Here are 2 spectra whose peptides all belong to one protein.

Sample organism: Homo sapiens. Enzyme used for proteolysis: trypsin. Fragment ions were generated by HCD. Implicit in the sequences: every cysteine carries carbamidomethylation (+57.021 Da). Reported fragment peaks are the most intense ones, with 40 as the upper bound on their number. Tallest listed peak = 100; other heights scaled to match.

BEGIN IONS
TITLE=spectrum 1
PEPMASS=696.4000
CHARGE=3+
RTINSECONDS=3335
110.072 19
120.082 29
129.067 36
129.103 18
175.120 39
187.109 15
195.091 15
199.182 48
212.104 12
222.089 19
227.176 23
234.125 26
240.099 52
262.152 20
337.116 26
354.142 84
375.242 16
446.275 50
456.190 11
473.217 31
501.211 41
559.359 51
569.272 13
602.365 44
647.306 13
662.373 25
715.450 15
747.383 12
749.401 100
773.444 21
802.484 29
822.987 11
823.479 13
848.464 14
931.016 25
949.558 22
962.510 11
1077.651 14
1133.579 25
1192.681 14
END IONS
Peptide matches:
1. LLTDVGPAKDKFSLGVSAIR 99%
Marked peaks:
- 120.082: immonium F
- 175.120: y1
- 199.182: a2
- 227.176: b2
- 446.275: y4
- 602.365: y6
- 715.450: y7
- 773.444: y15^2
- 802.484: y8
- 822.987: y16^2
- 931.016: y18^2
- 949.558: y9
- 1077.651: y10
- 1192.681: y11

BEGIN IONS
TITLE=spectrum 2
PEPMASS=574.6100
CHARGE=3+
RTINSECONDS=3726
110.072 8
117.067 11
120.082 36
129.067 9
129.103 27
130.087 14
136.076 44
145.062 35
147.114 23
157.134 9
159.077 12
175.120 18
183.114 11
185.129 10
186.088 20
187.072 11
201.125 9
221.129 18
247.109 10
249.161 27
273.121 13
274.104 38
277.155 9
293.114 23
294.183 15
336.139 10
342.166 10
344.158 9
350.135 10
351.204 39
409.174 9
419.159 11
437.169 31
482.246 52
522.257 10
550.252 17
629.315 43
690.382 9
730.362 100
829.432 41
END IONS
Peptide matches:
1. SGEYIASGQVTFMGFK 90%
Marked peaks:
- 117.067: a2
- 120.082: immonium F
- 129.103: y1-H2O
- 130.087: y1-NH3
- 136.076: immonium Y
- 145.062: b2
- 147.114: y1
- 157.134: int. IA-CO
- 159.077: int. AS
- 183.114: int. VT-H2O
- 185.129: int. IA
- 186.088: int. GQ
- 187.072: int. GE
- 201.125: int. VT
- 273.121: int. SGQ
- 274.104: b3
- 277.155: y2-NH3
- 293.114: int. EY
- 294.183: y2
- 336.139: int. FMG
- 344.158: int. ASGQ
- 350.135: int. GEY
- 351.204: y3
- 409.174: a4
- 419.159: b4-H2O
- 437.169: b4
- 482.246: y4
- 522.257: a5
- 550.252: b5
- 629.315: y5
- 730.362: y6
- 829.432: y7

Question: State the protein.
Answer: Cilia- and flagella-associated protein 52 (CFAP52, Q8N1V2).

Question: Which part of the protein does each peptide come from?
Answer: SGEYIASGQVTFMGFK (75-90), LLTDVGPAKDKFSLGVSAIR (238-257).

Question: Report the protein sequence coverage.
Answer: In residues: 36 of 620, or 6%.